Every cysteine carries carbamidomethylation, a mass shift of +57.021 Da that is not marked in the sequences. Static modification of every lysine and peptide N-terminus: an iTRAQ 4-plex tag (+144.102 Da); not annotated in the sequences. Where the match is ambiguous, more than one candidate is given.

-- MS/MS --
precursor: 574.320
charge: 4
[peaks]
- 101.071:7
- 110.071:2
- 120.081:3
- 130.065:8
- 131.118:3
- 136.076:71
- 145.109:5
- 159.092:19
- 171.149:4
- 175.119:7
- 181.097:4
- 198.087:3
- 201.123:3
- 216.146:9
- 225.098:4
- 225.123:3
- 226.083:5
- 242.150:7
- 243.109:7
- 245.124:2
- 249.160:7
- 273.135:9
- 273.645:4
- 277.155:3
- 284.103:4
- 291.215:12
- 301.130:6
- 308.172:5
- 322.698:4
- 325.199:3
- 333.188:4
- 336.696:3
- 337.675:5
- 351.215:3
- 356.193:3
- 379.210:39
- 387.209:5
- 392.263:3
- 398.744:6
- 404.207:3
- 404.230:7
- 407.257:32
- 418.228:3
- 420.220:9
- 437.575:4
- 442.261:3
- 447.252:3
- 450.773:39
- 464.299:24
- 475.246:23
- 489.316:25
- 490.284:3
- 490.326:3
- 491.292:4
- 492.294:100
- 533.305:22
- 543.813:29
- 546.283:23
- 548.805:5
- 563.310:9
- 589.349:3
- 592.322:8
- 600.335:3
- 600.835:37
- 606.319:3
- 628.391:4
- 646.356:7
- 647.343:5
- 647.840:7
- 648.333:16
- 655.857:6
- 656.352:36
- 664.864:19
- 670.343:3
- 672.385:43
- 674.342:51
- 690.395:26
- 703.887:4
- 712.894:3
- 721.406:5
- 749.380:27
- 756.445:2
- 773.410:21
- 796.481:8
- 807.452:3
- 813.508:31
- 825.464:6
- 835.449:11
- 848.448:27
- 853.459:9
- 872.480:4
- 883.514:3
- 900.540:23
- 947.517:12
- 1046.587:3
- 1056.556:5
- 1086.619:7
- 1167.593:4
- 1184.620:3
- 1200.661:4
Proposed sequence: AYLPTYLQNWSPARPTK
Match confidence: very high, 99%
Modified residues: only the fixed ones; Molecular formula: C102[13C]6H164N26[15N]2O27; Bond coverage: 14 of 16; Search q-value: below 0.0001; Source protein: Protein Flattop (Cfap126, Q6P8X9); Location: 13-29; Taxon: Mus musculus; Precursor neutral mass: 2293.251 Da; Order taken from the database: P12-R14
Fragment annotation: 492.294 [b3], 136.076 [immonium Y], 672.385 [b5-H2O], 379.210 [b2], 450.773 [y7 2+], 600.835 [y9 2+], 656.352 [y10-NH3 2+], 407.257 [y6 2+], 813.508 [y6], 543.813 [y8 2+], 690.395 [b5], 489.316 [y3], 464.299 [a3], 900.540 [y7], 664.864 [y10 2+], 159.092 [immonium W], 291.215 [y1], 835.449 [b6-H2O], 216.146 [b1], 853.459 [b6], 273.135 [int NW-CO], 592.322 [y9-NH3 2+], 796.481 [y6-NH3], 242.150 [int LQ], 101.071 [immonium Q], 243.109 [int QN], 1086.619 [y8], 249.160 [int YL-CO], 825.464 [a6], 398.744 [y6-NH3 2+], 655.857 [y10-H2O 2+], 301.130 [int NW], 145.109 [intact tag], 721.406 [y11 2+], 1200.661 [y9], 628.391 [y4-NH3], 392.263 [y2], 351.215 [a2], 325.199 [int PAR], 442.261 [y7-NH3 2+], 883.514 [y7-NH3], 589.349 [b4], 712.894 [y11-NH3 2+], 277.155 [int YL], 356.193 [int LQN]

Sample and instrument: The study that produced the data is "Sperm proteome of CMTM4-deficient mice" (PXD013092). Taxon: Mus musculus. Sample details: material: sperm; itraq mix: Cmtm4 knockout and wild type. Digestion was done with trypsin. Acquisition instrument: Q Exactive.